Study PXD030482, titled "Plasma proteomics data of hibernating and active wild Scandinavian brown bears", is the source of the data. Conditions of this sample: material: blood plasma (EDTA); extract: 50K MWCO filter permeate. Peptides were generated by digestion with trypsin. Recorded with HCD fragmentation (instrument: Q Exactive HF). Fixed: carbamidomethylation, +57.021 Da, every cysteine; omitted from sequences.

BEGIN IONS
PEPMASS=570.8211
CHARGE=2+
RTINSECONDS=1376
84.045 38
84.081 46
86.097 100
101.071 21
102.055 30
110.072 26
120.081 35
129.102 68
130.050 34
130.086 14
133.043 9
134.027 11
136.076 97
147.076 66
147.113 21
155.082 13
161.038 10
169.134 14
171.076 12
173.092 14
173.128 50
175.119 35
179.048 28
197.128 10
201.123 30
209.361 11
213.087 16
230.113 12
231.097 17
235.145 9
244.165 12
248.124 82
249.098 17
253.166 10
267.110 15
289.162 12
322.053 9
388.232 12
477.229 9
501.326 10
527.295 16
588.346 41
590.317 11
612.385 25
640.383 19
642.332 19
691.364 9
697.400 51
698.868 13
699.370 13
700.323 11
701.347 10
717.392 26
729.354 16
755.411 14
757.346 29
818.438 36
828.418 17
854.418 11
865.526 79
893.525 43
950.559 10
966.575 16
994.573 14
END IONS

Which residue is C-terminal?
Glutamine [Q].

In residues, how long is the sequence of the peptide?
Number of residues: 10.

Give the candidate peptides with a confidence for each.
{"LREQIGPVTQ": "99%"}

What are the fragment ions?
147.076 is y1 +Q | 248.124 is y2 +T | 527.295 is b4 | 640.383 is b5 +I | 697.400 is b6 +G | 893.525 is b8 +PV | 994.573 is b9 +T | 130.050 is y1-NH3 | 230.113 is y2-H2O | 231.097 is y2-NH3 | 253.166 is b2-NH3 | 612.385 is a5 | 865.526 is a8 | 966.575 is a9 | 84.045 is E-H2O immonium | 86.097 is L/I immonium | 101.071 is Q immonium | 102.055 is E immonium

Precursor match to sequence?
The calculated m/z comes out at 570.8222, for an error of -1.9 ppm.

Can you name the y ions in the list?
y1 and y2.